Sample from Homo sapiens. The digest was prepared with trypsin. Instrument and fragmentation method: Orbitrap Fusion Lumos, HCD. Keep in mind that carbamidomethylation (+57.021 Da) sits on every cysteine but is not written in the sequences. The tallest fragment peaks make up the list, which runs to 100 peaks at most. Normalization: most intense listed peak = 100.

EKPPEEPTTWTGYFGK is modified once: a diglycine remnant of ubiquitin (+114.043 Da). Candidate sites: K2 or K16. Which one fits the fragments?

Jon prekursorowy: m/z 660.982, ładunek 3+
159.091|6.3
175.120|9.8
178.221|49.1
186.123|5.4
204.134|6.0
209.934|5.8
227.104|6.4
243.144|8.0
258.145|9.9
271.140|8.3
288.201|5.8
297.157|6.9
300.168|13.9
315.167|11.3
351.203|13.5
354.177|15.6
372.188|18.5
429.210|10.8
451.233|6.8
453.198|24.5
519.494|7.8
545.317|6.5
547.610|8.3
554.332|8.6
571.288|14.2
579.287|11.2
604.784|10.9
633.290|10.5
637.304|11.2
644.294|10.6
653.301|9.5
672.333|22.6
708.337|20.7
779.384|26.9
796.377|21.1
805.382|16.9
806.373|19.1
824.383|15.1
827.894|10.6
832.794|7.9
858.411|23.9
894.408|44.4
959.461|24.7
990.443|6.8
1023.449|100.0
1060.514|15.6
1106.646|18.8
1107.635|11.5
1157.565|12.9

K2 accounts for y6 at 672.333, y7 at 858.411 and y8 at 959.461, which K16 cannot do. The site is K2, that is, EK(gg)PPEEPTTWTGYFGK.

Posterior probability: 99%
Ion assignments: 159.091 [immonium W], 186.123 [y2-H2O], 204.134 [y2], 351.203 [y3], 354.177 [b2-H2O], 372.188 [b2], 451.233 [b3-H2O], 453.198 [int PPEE], 571.288 [y5], 579.287 [y10^2+], 672.333 [y6], 708.337 [y12^2+], 796.377 [y14-H2O^2+], 805.382 [y14^2+], 806.373 [b6-H2O], 824.383 [b6], 858.411 [y7], 959.461 [y8], 1060.514 [y9], 1157.565 [y10]